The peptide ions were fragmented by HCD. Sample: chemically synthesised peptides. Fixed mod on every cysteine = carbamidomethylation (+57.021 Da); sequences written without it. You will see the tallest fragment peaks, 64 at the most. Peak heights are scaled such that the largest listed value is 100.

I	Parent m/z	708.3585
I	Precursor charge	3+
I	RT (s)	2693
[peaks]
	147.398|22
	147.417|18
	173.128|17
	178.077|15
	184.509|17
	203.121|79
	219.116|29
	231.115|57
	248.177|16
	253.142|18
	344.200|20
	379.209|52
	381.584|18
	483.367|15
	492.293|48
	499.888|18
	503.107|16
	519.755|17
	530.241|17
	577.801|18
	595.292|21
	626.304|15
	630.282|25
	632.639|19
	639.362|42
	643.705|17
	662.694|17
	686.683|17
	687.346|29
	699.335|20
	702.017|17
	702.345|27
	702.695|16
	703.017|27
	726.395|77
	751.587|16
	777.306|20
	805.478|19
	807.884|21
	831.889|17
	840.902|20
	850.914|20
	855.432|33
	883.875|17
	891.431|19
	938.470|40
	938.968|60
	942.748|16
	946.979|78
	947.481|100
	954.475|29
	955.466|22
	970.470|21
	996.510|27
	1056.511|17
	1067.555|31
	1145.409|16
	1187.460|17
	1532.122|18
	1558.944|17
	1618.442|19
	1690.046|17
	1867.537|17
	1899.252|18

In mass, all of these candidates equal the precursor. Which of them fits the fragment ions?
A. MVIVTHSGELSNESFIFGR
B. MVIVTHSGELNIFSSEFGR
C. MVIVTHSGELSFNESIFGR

Final answer: A, MVIVTHSGELSNESFIFGR. Number of matched b and y ions: 15 for A, 10 for B and 11 for C.

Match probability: 0.99
Labelled peaks: 379.209 y3+; 492.293 y4+; 639.362 y5+; 726.395 y6+; 855.432 y7+; 1056.511 y9+; 840.902 y15++; 946.979 y17++; 996.510 y18++; 231.115 b2+; 344.200 b3+; 954.475 b9+; 1067.555 b10+; 577.801 b11++; 699.335 b13++; 519.755 y9-H2O++; 831.889 y15-H2O++; 938.470 y17-NH3++; 626.304 b12-NH3++; 807.884 b15-NH3++; 203.121 a2+; 938.968 y17-NH3++ isotope; 947.481 y17++ isotope